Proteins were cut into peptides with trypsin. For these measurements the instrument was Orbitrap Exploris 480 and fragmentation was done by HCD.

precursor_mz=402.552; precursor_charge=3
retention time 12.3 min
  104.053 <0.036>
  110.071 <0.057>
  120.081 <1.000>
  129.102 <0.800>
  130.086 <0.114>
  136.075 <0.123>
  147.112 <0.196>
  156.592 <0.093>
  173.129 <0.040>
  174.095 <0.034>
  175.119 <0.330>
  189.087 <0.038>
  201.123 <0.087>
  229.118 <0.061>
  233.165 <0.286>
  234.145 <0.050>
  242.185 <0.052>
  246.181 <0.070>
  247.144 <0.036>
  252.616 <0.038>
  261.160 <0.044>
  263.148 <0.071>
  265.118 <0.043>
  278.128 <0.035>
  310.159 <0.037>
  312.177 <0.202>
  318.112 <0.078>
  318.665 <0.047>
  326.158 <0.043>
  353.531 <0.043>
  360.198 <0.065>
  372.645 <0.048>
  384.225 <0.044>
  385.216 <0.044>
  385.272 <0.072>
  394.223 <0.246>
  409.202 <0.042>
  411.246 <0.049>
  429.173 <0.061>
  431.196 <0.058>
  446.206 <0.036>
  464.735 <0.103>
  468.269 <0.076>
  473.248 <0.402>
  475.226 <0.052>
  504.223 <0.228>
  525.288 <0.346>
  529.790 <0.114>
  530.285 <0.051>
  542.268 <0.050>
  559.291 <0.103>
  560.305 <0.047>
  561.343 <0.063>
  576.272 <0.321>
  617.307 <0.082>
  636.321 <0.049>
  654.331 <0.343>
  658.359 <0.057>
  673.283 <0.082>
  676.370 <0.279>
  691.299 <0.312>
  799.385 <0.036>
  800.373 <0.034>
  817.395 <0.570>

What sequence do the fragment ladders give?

A neutral mass of 1204.634 Da follows from the precursor at m/z 402.552 with charge 3+.

y series, read from the C-terminus, beginning at water plus a proton (19.018):
y1 175.119: +156.101 = R
y2 312.177: +137.058 = H
y3 411.246: +99.069 = V
y4 468.269: +57.023 = G
y5 525.288: +57.019 = G
y6 654.331: +129.043 = E
y7 817.395: +163.064 = Y
Going from the last y ion to the whole peptide (MH+): 388.25 = a stretch of undetermined residues

The steps fix <gap 388.25>YEGGVHR, where a mass stands for residues that they leave open.

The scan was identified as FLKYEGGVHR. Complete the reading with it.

Gap 388.25 -> FLK (388.247)
Its calculated mass is 1204.635 Da, and the precursor gives 1204.634.

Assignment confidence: secure
Ions assigned:
* 175.119 = y1
* 312.177 = y2
* 156.592 = y2^2
* 411.246 = y3
* 468.269 = y4
* 525.288 = y5
* 263.148 = y5^2
* 654.331 = y6
* 817.395 = y7
* 409.202 = y7^2
* 473.248 = y8^2
* 529.790 = y9^2
* 353.531 = y9^3
* 261.160 = b2
* 394.223 = y3-17
* 636.321 = y6-18
* 318.665 = y6-18^2
* 799.385 = y7-18
* 800.373 = y7-17
* 464.735 = y8-17^2
* 233.165 = a2
* 242.185 = LK internal
* 110.071 = imm(H)
* 120.081 = imm(F)
* 136.075 = imm(Y)